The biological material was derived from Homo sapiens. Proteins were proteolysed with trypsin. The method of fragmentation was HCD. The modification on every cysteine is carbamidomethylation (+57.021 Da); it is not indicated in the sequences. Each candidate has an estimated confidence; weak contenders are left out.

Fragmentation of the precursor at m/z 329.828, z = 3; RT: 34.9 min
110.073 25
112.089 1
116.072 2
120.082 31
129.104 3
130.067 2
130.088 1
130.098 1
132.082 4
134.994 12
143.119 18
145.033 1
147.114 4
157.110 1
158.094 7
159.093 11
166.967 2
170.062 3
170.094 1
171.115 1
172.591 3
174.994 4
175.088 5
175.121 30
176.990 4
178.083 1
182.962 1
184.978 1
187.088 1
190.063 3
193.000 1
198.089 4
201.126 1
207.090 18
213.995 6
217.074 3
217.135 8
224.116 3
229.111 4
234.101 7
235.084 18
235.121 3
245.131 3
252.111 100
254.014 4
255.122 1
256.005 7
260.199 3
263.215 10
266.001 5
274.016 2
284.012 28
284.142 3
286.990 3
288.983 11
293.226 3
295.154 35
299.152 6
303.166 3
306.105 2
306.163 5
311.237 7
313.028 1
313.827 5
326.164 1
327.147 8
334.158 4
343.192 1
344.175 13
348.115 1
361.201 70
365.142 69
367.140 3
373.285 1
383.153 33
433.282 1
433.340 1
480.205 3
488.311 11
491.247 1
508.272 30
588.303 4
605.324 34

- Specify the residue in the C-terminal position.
  Arginine, written R.

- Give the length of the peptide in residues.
  It contains 7 residues.

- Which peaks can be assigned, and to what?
  175.121 -> y1 +R, 361.201 -> y2 +W, 508.272 -> y3 +F, 605.324 -> y4 +P, 303.166 -> y4(2+), 284.142 -> y6(3+) +NM, 252.111 -> b2 +HN, 383.153 -> b3 +M, 480.205 -> b4 +P, 157.110 -> y1-18, 158.094 -> y1-17, 343.192 -> y2-18, 344.175 -> y2-17, 172.591 -> y2-17(2+), 491.247 -> y3-17, 588.303 -> y4-17, 234.101 -> b2-18, 235.084 -> b2-17, 365.142 -> b3-18, 224.116 -> a2, 217.135 -> int. PF-28, 245.131 -> int. PF, 306.163 -> int. FW-28, 334.158 -> int. FW, 110.073 -> Imm-H, 112.089 -> Imm-R-17, 120.082 -> Imm-F, 159.093 -> Imm-W

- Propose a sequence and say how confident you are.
  HNMPFWR
Chance of being right: 99%
Close rivals: none